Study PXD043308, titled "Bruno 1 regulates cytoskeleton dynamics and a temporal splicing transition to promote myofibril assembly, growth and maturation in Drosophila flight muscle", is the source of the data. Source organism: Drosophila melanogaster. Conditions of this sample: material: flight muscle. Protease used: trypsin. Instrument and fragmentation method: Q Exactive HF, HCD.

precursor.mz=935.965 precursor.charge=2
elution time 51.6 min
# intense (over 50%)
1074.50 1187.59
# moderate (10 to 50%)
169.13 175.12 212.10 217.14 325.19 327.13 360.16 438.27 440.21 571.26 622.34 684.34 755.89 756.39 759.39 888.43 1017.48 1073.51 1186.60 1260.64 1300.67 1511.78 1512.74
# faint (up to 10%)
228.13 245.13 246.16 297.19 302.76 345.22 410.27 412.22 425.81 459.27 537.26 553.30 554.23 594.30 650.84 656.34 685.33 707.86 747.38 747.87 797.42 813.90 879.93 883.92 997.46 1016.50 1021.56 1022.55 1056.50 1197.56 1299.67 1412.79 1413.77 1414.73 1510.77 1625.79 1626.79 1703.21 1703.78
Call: IMDPNIIGQ(deam)EHYNVAR
Probability correct: 98%
Calculated mass: 1869.9043 Da | Bonds covered: 14 of 15 | Observed mass: 1869.915 Da
What each peak is: y1 175.12; int(PN) 212.10; a2 217.14; int(NI) 228.13; b2 245.13; y2 246.16; int(PNI) 325.19; int(DPN) 327.13; y3 345.22; b3 360.16; int(PNII) 438.27; int(DPNI) 440.21; y4 459.27; b5-NH3 554.23; b5 571.26; y10++ 594.30; y5 622.34; y11++ 650.84; a6 656.34; b6 684.34; y12++ 707.86; y13-H2O++ 747.38; y13-NH3++ 747.87; y13++ 756.39; y6 759.39; b7 797.42; y14++ 813.90; y7 888.43; y8 1017.48; y9-H2O 1056.50; y9 1074.50; y10 1187.59; y11 1300.67; y12 1414.73; y13 1511.78; b14 1625.79; y14 1626.79